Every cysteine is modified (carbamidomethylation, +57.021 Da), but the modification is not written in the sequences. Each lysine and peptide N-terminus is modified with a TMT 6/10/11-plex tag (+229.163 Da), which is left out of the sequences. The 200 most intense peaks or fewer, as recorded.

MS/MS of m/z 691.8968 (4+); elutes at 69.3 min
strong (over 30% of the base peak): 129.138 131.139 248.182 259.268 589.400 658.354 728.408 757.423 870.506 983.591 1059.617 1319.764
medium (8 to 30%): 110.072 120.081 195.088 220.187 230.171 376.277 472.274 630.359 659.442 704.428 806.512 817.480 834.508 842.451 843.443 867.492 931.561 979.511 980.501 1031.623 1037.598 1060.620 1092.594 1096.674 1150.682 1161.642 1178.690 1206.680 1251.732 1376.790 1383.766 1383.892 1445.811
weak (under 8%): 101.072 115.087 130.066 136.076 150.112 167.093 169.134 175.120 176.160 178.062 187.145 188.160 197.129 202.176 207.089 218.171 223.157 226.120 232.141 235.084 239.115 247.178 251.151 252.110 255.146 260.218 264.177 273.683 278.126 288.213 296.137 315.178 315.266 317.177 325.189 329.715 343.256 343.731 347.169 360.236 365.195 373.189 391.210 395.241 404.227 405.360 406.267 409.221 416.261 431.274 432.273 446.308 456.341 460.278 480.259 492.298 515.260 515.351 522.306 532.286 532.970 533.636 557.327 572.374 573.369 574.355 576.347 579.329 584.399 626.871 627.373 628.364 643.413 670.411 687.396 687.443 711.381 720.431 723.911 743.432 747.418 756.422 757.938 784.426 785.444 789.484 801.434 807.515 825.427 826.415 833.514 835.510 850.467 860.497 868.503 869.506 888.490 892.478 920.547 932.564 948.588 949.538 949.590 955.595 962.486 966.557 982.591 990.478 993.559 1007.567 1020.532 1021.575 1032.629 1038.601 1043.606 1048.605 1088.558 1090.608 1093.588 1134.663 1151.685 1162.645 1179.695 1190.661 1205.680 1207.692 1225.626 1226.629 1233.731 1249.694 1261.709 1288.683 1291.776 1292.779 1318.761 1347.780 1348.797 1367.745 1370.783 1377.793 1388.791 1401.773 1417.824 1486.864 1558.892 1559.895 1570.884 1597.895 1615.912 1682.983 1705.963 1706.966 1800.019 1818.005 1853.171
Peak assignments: y1 = 376.277 | y3 = 589.400 | y4 = 704.428 | y5 = 867.492 | y6 = 966.557 | y7 = 1037.598 | y8 = 1150.682 | y9 = 1251.732 | y10 = 1388.791 | y11 = 1445.811 | y12 = 1558.892 | y13 = 1705.963 | b3 = 574.355 | b4 = 687.443 | b5 = 834.508 | b6 = 931.561 | b7 = 1059.617 | b8 = 1206.680 | b9 = 1319.764 | b10 = 1376.790 | b11++ = 757.423 | y2-NH3 = 515.351 | y3-NH3 = 572.374 | y5-NH3 = 850.467 | y9-H2O = 1233.731 | y10-H2O = 1370.783 | b3-NH3 = 557.327 | b4-NH3 = 670.411 | b5-NH3 = 817.480 | a4 = 659.442 | a5 = 806.512 | a7 = 1031.623 | a8 = 1178.690 | a9 = 1291.776 | a10 = 1348.797 | p-H2O++++ = 687.396 | int. GH-CO = 167.093 | int. GH = 195.088 | int. PQ = 226.120 | int. HT = 239.115 | int. GHT-H2O = 278.126 | int. GHT = 296.137 | int. FPQ = 373.189 | int. IGHT = 409.221 | imm(Q) = 101.072 | imm(H) = 110.072 | imm(F) = 120.081 | imm(Y) = 136.076 | intact tag = 230.171 | tag reporter = 129.138 | tag reporter = 131.139 | a5 13C = 807.515 | b5 13C = 835.510 | y5 13C = 868.503 | y5 13C2 = 869.506 | b6 13C = 932.564 | a7 13C = 1032.629 | y7 13C = 1038.601 | b7 13C = 1060.620 | y8 13C = 1151.685 | a8 13C = 1179.695 | b8 13C = 1207.692 | a9 13C = 1292.779 | b10 13C = 1377.793 | y12 13C = 1559.895 | y13 13C = 1706.966
Assignment: RSTIFPQFIGHTIAVYDGRK - secure, 99%
PTMs: only the fixed ones | Chemical formula: C122[13C]8H204N32[15N]2O32 | Calculated monoisotopic mass: 2763.5590 Da | Intensity explained: 50% | Cleavages seen: 16 of 19 | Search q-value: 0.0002 | Source protein: Small ribosomal subunit protein uS19 (rpsS, P21476) | Protein positions: 37-56 | Neutral mass: 2763.558 Da | Residues the ladder does not order: R1-T3, G18-R19

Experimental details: Organism(s): Bacillus subtilis PY79. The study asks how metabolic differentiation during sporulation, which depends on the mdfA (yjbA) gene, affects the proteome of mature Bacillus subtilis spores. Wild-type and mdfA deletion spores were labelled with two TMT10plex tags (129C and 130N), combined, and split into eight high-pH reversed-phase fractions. Sample details: strain: PY79; material: mature spores; extract: high pH reversed-phase peptide fraction; fraction: 8. The protein sample was treated with trypsin for digestion. MS used: Orbitrap Fusion.